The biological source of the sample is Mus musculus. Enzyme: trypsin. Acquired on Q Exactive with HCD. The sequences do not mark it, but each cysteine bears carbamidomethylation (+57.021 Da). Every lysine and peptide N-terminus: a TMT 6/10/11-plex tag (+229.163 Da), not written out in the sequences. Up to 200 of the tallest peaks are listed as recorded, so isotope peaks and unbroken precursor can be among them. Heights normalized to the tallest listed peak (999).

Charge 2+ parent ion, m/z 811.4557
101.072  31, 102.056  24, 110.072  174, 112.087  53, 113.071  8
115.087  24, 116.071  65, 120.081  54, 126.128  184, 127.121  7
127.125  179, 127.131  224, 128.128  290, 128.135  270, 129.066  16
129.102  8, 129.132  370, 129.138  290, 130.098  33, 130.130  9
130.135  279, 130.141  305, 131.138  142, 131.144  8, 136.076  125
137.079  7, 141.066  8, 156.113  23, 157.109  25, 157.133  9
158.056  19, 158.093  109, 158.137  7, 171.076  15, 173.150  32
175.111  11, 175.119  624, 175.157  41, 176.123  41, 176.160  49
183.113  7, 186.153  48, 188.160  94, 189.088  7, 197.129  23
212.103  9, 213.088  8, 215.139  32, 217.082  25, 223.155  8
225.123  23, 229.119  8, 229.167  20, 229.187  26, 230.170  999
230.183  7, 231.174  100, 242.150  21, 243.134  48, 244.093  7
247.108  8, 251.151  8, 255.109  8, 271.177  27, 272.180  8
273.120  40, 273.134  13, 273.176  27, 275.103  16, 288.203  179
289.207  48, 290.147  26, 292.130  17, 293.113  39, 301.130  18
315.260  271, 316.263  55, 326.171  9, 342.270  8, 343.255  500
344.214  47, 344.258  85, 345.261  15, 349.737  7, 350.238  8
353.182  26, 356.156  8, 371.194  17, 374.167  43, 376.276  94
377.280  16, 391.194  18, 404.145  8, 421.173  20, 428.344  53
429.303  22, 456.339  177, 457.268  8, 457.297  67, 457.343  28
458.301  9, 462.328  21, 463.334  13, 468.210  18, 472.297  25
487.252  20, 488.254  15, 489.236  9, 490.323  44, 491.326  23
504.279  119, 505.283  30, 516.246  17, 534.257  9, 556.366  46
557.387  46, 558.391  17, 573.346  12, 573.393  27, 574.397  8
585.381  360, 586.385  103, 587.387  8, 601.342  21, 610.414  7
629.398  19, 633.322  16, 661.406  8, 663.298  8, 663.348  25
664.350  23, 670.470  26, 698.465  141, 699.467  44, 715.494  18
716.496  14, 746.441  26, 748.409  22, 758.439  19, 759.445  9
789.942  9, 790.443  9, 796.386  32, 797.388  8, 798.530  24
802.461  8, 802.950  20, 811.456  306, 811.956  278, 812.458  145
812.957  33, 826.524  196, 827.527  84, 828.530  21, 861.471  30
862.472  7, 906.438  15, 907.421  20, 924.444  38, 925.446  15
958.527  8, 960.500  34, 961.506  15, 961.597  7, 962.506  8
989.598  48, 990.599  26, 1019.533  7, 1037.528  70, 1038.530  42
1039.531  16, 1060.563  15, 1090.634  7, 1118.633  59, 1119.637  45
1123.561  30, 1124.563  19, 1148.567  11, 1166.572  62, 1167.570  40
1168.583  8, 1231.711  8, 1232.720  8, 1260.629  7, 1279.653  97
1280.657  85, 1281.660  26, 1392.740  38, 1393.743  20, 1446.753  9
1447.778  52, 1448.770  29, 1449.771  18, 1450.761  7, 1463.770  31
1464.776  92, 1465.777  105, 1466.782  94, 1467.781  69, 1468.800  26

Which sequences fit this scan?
{"LIEIQYELTDR": "99%"}

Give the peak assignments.
101.072 [imm(Q)] | 102.056 [imm(E)] | 112.087 [imm(R-NH3)] | 126.128 [reporter ion] | 127.121 [reporter ion] | 127.125 [reporter ion] | 127.131 [reporter ion] | 128.128 [reporter ion] | 128.135 [reporter ion] | 129.132 [reporter ion] | 129.138 [reporter ion] | 130.130 [reporter ion] | 130.135 [reporter ion] | 130.141 [reporter ion] | 131.138 [reporter ion] | 131.144 [reporter ion] | 136.076 [imm(Y)] | 137.079 [imm(Y) M+1] | 157.109 [y1-H2O] | 158.093 [y1-NH3] | 175.119 [y1] | 176.123 [y1 M+1] | 189.088 [int(TD-CO)] | 197.129 [int(LT-H2O)] | 215.139 [int(LT)] | 217.082 [int(TD)] | 225.123 [int(IE-H2O)] | 230.170 [intact tag] | 231.174 [intact tag M+1] | 242.150 [int(IQ)] | 243.134 [int(IE)] | 273.120 [y2-NH3] | 275.103 [int(YE-H2O)] | 290.147 [y2] | 292.130 [int(QY)] | 293.113 [int(YE)] | 315.260 [a1] | 316.263 [a1 M+1] | 343.255 [b1] | 344.258 [b1 M+1] | 345.261 [b1 M+2] | 353.182 [int(EIQ-H2O)] | 371.194 [int(EIQ)] | 374.167 [y3-NH3] | 391.194 [y3] | 421.173 [int(QYE)] | 428.344 [a2] | 456.339 [b2] | 457.343 [b2 M+1] | 487.252 [y4-NH3] | 504.279 [y4] | 505.283 [y4 M+1] | 534.257 [int(EIQY)] | 557.387 [a3] | 558.391 [a3 M+1] | 585.381 [b3] | 586.385 [b3 M+1] | 587.387 [b3 M+2] | 633.322 [y5] | 670.470 [a4] | 698.465 [b4] | 699.467 [b4 M+1] | 796.386 [y6] | 797.388 [y6 M+1] | 798.530 [a5] | 811.456 [p^2] | 811.956 [p^2 M+1] | 812.458 [p^2 M+2] | 812.957 [p^2 M+3] | 826.524 [b5] | 827.527 [b5 M+1] | 828.530 [b5 M+2] | 906.438 [y7-H2O] | 907.421 [y7-NH3] | 924.444 [y7] | 925.446 [y7 M+1] | 961.597 [a6] | 989.598 [b6] | 990.599 [b6 M+1] | 1037.528 [y8] | 1038.530 [y8 M+1] | 1039.531 [y8 M+2] | 1090.634 [a7] | 1118.633 [b7] | 1119.637 [b7 M+1] | 1148.567 [y9-H2O] | 1166.572 [y9] | 1167.570 [y9 M+1] | 1168.583 [y9 M+2] | 1231.711 [b8] | 1232.720 [b8 M+1] | 1279.653 [y10] | 1280.657 [y10 M+1] | 1281.660 [y10 M+2] | 1447.778 [b10] | 1448.770 [b10 M+1] | 1449.771 [b10 M+2]